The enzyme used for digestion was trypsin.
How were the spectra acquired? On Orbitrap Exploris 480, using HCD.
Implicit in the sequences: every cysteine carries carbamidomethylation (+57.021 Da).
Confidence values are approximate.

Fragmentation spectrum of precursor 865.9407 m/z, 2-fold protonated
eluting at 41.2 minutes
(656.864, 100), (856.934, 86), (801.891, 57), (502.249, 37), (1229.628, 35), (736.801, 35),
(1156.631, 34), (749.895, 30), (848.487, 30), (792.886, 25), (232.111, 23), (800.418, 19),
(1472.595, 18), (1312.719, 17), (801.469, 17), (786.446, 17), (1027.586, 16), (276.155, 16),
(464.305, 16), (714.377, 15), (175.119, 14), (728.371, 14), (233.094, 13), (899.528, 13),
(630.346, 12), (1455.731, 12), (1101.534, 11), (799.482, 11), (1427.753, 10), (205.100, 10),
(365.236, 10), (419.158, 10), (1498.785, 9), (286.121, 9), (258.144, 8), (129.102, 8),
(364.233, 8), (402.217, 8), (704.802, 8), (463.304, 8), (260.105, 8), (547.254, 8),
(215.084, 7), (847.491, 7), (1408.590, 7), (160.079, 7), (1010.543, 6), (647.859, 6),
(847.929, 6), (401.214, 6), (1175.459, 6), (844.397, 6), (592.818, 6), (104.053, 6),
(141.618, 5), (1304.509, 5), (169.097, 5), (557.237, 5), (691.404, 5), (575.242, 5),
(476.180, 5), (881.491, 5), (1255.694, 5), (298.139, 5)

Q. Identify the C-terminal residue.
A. Lysine (K).

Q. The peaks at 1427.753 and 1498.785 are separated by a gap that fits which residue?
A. Subtraction gives 71.032, which matches the residue mass of alanine (A) (71.037).

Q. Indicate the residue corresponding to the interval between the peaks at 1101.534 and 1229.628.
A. The gap amounts to 128.094; the matching residue is lysine (K) at residue mass 128.095.

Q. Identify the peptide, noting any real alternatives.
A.
1. MTADGVEQLRKPEEK	99%

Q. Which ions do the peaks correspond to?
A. y(11)^2 at 656.864; prec-18^2 at 856.934; y(4) at 502.249; b(11) at 1229.628; y(9) at 1156.631; y(13)^2 at 749.895; b(14)^2 at 792.886; y(14)^2 at 800.418; y(11) at 1312.719; y(6) at 786.446; y(8) at 1027.586; y(2) at 276.155; y(12)^2 at 714.377; b(13)^2 at 728.371; b(2) at 233.094; y(7) at 899.528; y(5) at 630.346; b(13) at 1455.731; b(10) at 1101.534; y(12) at 1427.753; a(2) at 205.100; b(4) at 419.158; y(13) at 1498.785; b(3)-18 at 286.121; y(2)-18 at 258.144; y(1)-18 at 129.102; b(2)-18 at 215.084; y(11)-18^2 at 647.859; imm. M at 104.053; b(6)-18 at 557.237; b(5) at 476.180; y(10) at 1255.694

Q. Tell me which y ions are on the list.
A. y2, y4, y5, y6, y7, y8, y9, y10, y11, y12, y13 and y14.

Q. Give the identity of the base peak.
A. Ion y(11)^2 is the peak at m/z 656.864: the last 11 residues (GVEQLRKPEEK), charge 2+.

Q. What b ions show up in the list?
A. b2, b4, b5, b10, b11, b13 and b14.